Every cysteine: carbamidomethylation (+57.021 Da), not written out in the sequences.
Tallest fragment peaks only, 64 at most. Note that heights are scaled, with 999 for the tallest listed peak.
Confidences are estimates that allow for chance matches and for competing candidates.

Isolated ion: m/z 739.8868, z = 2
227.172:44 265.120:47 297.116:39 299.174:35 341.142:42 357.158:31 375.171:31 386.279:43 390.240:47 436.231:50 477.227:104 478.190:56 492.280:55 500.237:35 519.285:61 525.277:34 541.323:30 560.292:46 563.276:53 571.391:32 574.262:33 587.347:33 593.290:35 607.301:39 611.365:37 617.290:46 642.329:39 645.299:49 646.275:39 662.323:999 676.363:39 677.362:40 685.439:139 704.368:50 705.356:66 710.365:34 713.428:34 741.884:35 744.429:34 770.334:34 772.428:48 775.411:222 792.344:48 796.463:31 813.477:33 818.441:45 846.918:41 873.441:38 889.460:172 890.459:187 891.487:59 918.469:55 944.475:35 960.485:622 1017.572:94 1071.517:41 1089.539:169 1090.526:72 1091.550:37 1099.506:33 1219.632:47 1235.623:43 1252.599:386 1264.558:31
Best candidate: LLYEANLPENFR, probability 99%
Elemental formula: C68H103N17O20; Share of listed intensity explained: 59%; Protein: Stromal membrane-associated protein 1 (Smap1, Q91VZ6); Protein positions: 96-107; Organism: Mus musculus; Residues the ladder does not order: P8-E9, N10-R12
Fragment annotation:
227.172 44 b2
265.120 47 none
297.116 39 none
299.174 35 internal-ANL
341.142 42 none
357.158 31 none
375.171 31 none
386.279 43 none
390.240 47 b3
436.231 50 y3
477.227 104 none
478.190 56 none
492.280 55 none
500.237 35 none
519.285 61 b4
525.277 34 none
541.323 30 none
560.292 46 none
563.276 53 none
571.391 32 none
574.262 33 none
587.347 33 none
593.290 35 none
607.301 39 none
611.365 37 none
617.290 46 none
642.329 39 none
645.299 49 y5-17
646.275 39 none
662.323 999 y5
676.363 39 a6
677.362 40 none
685.439 139 none
704.368 50 b6
705.356 66 none
710.365 34 none
713.428 34 none
741.884 35 none
744.429 34 none
770.334 34 none
772.428 48 none
775.411 222 y6
792.344 48 none
796.463 31 none
813.477 33 none
818.441 45 none
846.918 41 none
873.441 38 none
889.460 172 y7
890.459 187 y7 isotope
891.487 59 none
918.469 55 none
944.475 35 none
960.485 622 y8
1017.572 94 none
1071.517 41 y9-18
1089.539 169 y9
1090.526 72 none
1091.550 37 none
1099.506 33 none
1219.632 47 none
1235.623 43 none
1252.599 386 y10
1264.558 31 none

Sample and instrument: Origin (species): Mus musculus. Sample conditions: material: sperm from caudal epididymis; time: 8 weeks old; multiplexed genotypes: Tmem232 knockout and wild type. Proteins were subjected to digestion with trypsin. Data acquired on timsTOF Pro. Charge deconvolution was applied to those fragments whose charge was readable.